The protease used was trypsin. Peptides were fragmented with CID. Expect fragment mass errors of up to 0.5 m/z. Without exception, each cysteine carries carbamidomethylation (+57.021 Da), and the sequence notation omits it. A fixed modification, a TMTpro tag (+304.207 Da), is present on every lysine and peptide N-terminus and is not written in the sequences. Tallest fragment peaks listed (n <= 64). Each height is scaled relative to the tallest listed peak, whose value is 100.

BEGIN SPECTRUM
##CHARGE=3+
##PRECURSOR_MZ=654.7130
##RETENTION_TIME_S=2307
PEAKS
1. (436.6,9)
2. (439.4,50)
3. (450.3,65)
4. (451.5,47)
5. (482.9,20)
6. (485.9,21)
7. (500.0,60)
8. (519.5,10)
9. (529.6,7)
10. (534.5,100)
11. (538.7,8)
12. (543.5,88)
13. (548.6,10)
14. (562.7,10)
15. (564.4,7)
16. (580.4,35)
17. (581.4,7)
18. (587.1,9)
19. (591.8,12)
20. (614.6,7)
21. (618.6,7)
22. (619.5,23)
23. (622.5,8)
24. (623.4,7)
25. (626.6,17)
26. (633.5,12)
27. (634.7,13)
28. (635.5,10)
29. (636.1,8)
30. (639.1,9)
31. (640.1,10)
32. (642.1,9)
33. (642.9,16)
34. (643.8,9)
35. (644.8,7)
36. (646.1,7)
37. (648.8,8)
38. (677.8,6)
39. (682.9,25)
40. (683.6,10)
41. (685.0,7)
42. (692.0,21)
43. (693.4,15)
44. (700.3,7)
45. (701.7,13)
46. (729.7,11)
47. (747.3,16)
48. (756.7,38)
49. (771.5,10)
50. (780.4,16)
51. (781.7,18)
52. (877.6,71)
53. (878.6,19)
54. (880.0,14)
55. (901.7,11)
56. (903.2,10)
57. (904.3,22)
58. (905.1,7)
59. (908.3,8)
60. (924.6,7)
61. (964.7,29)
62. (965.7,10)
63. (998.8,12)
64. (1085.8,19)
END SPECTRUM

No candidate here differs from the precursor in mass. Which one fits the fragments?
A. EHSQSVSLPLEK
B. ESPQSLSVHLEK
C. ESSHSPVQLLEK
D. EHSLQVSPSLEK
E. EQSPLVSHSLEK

D
Matched b and y ions: 8 for A, 7 for B, 7 for C, 18 for D and 9 for E.

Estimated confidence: 0.99
Peak annotations: 580.4 y2 +EK; 693.4 y3 +L; 780.4 y4 +S; 877.6 y5 +P; 439.4 y5++; 964.7 y6 +S; 482.9 y6++; 771.5 b4; 450.3 b5++ +Q; 998.8 b6 +V; 500.0 b6++; 1085.8 b7 +S; 591.8 b8++ +P; 692.0 b10++ +SL; 756.7 b11++ +E; 534.5 b7-H2O++; 626.6 b9-H2O++; 543.5 b7++ or a2; 581.4 y2 13C; 878.6 y5 13C; 965.7 y6 13C